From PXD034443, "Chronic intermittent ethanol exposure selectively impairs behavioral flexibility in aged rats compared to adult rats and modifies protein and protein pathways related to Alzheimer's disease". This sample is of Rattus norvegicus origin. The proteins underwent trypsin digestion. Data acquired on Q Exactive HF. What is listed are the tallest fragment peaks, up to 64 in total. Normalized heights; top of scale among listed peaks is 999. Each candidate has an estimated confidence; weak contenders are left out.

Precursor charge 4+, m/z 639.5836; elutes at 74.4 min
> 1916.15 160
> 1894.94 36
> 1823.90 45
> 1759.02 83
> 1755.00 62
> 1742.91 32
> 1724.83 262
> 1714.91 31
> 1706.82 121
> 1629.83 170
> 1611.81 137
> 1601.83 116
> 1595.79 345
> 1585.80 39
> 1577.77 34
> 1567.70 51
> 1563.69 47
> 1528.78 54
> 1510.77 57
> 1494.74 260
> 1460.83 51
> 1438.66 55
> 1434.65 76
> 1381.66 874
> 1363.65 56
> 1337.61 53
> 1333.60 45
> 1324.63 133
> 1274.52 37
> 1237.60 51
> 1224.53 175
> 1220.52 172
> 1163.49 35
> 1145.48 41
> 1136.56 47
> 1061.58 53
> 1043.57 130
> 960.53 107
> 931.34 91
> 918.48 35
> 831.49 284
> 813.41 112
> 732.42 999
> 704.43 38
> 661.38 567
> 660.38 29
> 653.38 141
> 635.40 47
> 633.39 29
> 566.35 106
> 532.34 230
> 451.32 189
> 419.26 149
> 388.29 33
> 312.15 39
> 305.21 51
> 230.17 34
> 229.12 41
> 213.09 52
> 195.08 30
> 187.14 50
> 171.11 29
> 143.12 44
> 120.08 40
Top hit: unassigned